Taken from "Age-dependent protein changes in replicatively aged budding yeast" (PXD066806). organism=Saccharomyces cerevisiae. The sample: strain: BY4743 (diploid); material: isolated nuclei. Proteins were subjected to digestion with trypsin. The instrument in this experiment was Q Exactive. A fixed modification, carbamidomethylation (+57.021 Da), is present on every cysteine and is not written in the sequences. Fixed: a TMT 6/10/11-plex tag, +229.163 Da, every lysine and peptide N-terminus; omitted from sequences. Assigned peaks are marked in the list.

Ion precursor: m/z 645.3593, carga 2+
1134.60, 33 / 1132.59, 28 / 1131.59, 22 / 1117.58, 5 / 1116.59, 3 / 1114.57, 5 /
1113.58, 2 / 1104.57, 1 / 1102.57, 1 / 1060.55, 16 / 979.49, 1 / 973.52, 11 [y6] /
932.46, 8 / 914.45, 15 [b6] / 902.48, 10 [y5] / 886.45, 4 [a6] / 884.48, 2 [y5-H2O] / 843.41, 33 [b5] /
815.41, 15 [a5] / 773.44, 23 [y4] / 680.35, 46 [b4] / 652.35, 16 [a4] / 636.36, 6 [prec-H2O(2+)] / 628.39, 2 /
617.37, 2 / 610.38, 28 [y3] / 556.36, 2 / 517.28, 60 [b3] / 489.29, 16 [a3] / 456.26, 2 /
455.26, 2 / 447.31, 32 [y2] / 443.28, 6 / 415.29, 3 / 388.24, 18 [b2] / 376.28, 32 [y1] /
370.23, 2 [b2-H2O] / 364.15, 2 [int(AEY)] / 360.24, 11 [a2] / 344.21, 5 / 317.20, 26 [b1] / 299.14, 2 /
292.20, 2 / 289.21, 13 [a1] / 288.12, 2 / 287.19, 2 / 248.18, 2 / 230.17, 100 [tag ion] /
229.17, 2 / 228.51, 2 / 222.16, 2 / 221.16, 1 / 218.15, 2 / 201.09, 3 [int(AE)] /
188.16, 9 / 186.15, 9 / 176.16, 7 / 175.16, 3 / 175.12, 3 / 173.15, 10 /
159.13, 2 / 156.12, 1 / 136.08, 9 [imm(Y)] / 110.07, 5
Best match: SAEYYAK
Probability: 99%
Could also be: none in contention
Molecular formula: C54[13C]8H94N10[15N]2O17
Calculated mass: 1288.7069 Da
Precursor error: -2.2 ppm
Precursor neutral mass: 1288.704 Da